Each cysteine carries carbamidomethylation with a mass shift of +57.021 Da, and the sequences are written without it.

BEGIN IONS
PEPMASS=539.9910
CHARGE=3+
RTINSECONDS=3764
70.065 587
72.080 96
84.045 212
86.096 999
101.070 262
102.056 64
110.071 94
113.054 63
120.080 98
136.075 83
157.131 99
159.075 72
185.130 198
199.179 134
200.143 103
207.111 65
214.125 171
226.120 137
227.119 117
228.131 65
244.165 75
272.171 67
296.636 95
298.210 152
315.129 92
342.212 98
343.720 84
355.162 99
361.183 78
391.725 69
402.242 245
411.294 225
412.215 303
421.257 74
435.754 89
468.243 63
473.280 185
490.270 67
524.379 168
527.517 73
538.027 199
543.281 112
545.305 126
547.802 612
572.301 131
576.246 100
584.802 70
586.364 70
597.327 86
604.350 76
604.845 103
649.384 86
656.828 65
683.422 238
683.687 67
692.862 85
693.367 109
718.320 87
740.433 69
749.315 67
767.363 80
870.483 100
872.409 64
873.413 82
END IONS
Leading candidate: IALLLPQEGPLAGVAR
Confidence in the match: 0.99
Runners-up: none in contention
Molecular formula: C74H128N20O20
Error: -6.3 ppm
Share of listed intensity explained: 56%
Bonds covered: 9 of 15
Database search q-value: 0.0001
Ion assignments: imm. P 70.065, imm. V 72.080, imm. E-H2O 84.045, imm. L/I 86.096, imm. Q 101.070, imm. E 102.056, a(2) 157.131, b(2) 185.130, int(AGV) 228.131, b(3) 298.210, int(QEG) 315.129, y(7)(2+) 342.212, int(PQE) 355.162, y(4) 402.242, b(4) 411.294, int(LPQE) 468.243, y(5) 473.280, y(10)-H2O(2+) 490.270, b(5) 524.379, y(11)(2+) 547.802, y(6) 586.364, y(12)(2+) 604.350, y(7) 683.422, y(8) 740.433

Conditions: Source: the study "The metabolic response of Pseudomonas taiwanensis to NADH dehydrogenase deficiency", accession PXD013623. The sample was obtained from Pseudomonas taiwanensis. Recorded for this sample: strain: VLB120; material: cells. Digestion protease: trypsin. What were the spectra measured on? 6550 iFunnel Q-TOF LC/MS.